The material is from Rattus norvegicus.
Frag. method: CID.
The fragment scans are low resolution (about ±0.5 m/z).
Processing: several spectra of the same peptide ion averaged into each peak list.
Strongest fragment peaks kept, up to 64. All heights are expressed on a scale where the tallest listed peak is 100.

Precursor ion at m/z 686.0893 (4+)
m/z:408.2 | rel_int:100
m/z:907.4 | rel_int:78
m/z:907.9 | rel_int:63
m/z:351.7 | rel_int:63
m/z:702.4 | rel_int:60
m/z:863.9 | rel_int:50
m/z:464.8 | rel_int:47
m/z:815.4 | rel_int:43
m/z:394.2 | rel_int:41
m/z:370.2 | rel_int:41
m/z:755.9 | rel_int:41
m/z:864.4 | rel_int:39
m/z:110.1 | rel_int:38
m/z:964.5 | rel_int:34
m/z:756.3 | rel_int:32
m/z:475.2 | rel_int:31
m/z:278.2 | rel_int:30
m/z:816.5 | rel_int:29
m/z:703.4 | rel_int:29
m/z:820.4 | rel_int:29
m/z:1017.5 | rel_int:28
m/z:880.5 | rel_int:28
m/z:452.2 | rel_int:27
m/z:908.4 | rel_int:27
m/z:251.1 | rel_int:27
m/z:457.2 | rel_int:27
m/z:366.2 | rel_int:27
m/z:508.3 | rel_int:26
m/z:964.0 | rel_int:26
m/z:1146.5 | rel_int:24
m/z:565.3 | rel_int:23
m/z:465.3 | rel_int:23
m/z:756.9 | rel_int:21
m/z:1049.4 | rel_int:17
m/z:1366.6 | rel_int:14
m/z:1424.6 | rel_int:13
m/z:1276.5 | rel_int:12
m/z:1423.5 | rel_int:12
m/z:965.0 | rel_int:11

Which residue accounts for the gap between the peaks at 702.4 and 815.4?
A difference of 113.0 is observed; it matches leucine or isoleucine (L/I), residue mass 113.1.

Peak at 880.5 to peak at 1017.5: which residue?
gap=137.0; residue=histidine (H); residue mass=137.1

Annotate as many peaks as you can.
278.2 [y2], 880.5 [y7], 1017.5 [y8], 1146.5 [y9], 1366.6 [y11], 755.9 [y13(2+)], 820.4 [y14(2+)], 863.9 [y15(2+)], 907.4 [y16(2+)], 964.0 [y17(2+)], 251.1 [b2], 475.2 [b4], 702.4 [b6], 351.7 [b6(2+)], 815.4 [b7], 408.2 [b7(2+)], 464.8 [b8(2+)], 508.3 [b9(2+)], 370.2 [b3-H2O], 457.2 [b4-H2O], 110.1 [immonium H], 703.4 [b6 13C], 816.5 [b7 13C]

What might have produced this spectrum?
HLHSLNLLSSEGSGYEHDINFLMK, 0.99

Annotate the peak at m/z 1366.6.
It is y11 at m/z 1366.6: the last 11 residues (GYEHDINFLMK), charge 1+.

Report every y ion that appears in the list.
y2, y7, y8, y9, y11, y13, y14, y15, y16 and y17.

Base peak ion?
The identity of the m/z 408.2 peak is b7(2+): the first 7 residues (HLHSLNL), charge 2+.